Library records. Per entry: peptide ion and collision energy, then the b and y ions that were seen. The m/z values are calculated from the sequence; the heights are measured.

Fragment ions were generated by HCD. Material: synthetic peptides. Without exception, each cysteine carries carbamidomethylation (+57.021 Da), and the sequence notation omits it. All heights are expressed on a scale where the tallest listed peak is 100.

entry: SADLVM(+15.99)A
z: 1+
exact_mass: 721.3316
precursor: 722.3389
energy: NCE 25
mz_values: [237.090, 274.103, 336.159, 387.187, 449.243, 486.256, 564.270, 633.291]
intensity_values: [44, 11, 45, 52, 6, 100, 6, 45]
ion: ["y2", "b3", "y3", "b4", "y4", "b5", "y5", "b6"]

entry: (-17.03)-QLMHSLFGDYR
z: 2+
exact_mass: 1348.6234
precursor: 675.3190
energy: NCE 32
mz_values: [175.119, 338.182, 453.209, 493.223, 497.741, 510.231, 563.261, 580.255, 657.299, 693.339, 770.383, 840.407, 857.415, 897.429, 994.474, 1012.456]
intensity_values: [6, 100, 1, 24, 19, 11, 5, 20, 26, 9, 18, 7, 44, 1, 10, 20]
ion: ["y1", "y2", "y3", "b4", "y8++", "y4", "y9++", "b5", "y5", "b6", "y6", "b7", "y7", "b8", "y8", "b9"]

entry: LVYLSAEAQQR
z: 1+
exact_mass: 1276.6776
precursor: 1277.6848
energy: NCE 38
mz_values: [175.119, 213.160, 303.178, 376.223, 431.236, 489.307, 502.273, 576.339, 631.316, 647.376, 702.353, 776.419, 789.385, 847.456, 902.469, 1065.532]
intensity_values: [75, 100, 19, 97, 10, 10, 78, 10, 8, 8, 11, 5, 8, 4, 5, 3]
ion: ["y1", "b2", "y2", "b3", "y3", "b4", "y4", "b5", "y5", "b6", "y6", "b7", "y7", "b8", "y8", "y9"]

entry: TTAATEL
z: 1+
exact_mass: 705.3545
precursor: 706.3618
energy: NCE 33
mz_values: [132.102, 203.103, 261.145, 274.140, 345.177, 362.192, 446.225, 575.267]
intensity_values: [6, 96, 17, 100, 74, 38, 26, 9]
ion: ["y1", "b2", "y2", "b3", "b4", "y3", "b5", "b6"]

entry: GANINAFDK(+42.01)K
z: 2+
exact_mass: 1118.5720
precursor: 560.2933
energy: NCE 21
mz_values: [129.066, 147.113, 243.109, 317.218, 356.193, 432.245, 439.243, 470.236, 496.264, 531.783, 541.273, 579.314, 650.351, 764.394, 803.368, 877.478, 973.474, 991.521]
intensity_values: [5, 10, 30, 12, 28, 13, 2, 6, 28, 2, 10, 34, 31, 100, 3, 21, 6, 9]
ion: ["b2", "y1", "b3", "y2", "b4", "y3", "y7++", "b5", "y8++", "y9++", "b6", "y4", "y5", "y6", "b8", "y7", "b9", "y8"]

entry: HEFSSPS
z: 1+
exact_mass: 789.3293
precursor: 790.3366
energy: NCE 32
mz_values: [203.103, 267.109, 290.135, 414.177, 501.209, 588.241]
intensity_values: [24, 100, 9, 36, 13, 35]
ion: ["y2", "b2", "y3", "b3", "b4", "b5"]

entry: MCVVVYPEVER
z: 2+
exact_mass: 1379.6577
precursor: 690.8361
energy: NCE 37
mz_values: [175.119, 292.078, 304.162, 315.166, 391.147, 403.230, 490.215, 629.325, 792.389, 891.457, 990.525, 1089.594, 1249.625]
intensity_values: [70, 100, 6, 4, 51, 19, 10, 61, 71, 80, 81, 47, 6]
ion: ["y1", "b2", "y2", "y5++", "b3", "y3", "b4", "y5", "y6", "y7", "y8", "y9", "y10"]

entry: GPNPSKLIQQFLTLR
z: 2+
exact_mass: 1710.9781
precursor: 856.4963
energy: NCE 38
mz_values: [155.081, 175.119, 269.124, 288.203, 366.177, 389.251, 453.209, 502.335, 581.304, 630.395, 649.403, 673.911, 694.388, 722.438, 777.462, 779.459, 807.472, 905.520, 935.531, 1018.604, 1131.688, 1259.783, 1346.815, 1443.868, 1557.911]
intensity_values: [22, 29, 19, 8, 5, 14, 7, 11, 3, 10, 18, 6, 9, 17, 28, 2, 1, 78, 1, 100, 90, 22, 23, 46, 12]
ion: ["b2", "y1", "b3", "y2", "b4", "y3", "b5", "y4", "b6", "y10++", "y5", "y11++", "b7", "y12++", "y6", "y13++", "b8", "y7", "b9", "y8", "y9", "y10", "y11", "y12", "y13"]

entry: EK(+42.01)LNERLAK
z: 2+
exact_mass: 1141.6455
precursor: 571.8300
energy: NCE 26
mz_values: [147.113, 218.150, 300.155, 331.234, 406.717, 413.239, 422.256, 463.259, 487.335, 498.777, 507.309, 527.282, 616.378, 656.325, 730.421, 812.426, 843.505, 925.510, 996.547]
intensity_values: [46, 26, 48, 5, 6, 11, 10, 11, 23, 17, 54, 2, 15, 4, 59, 7, 100, 18, 55]
ion: ["y1", "y2", "b2", "y3", "b6++", "b3", "y7++", "b7++", "y4", "b8++", "y8++", "b4", "y5", "b5", "y6", "b6", "y7", "b7", "b8"]

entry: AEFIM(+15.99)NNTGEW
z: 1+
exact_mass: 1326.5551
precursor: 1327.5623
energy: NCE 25
mz_values: [348.155, 461.239, 492.209, 606.252, 608.275, 720.295, 722.318, 836.361, 867.330, 937.408, 980.414, 994.430, 1123.472, 1127.483, 1256.525]
intensity_values: [22, 30, 11, 11, 57, 61, 44, 68, 75, 83, 24, 23, 100, 25, 4]
ion: ["b3", "b4", "y4", "y5", "b5", "y6", "b6", "b7", "y7", "b8", "y8", "b9", "b10", "y9", "y10"]

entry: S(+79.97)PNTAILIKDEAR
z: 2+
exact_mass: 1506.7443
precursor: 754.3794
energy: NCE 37
mz_values: [175.119, 246.156, 265.058, 375.199, 379.101, 422.748, 479.290, 480.149, 490.226, 514.809, 565.332, 618.321, 622.354, 670.880, 731.405, 844.489, 957.573, 1028.610, 1129.658, 1243.700]
intensity_values: [16, 38, 9, 47, 4, 4, 7, 3, 20, 4, 7, 48, 3, 6, 61, 100, 72, 61, 90, 12]
ion: ["y1", "y2", "b2", "y3", "b3", "y7++", "y8++", "b4", "y4", "y9++", "y10++", "y5", "y11++", "y12++", "y6", "y7", "y8", "y9", "y10", "y11"]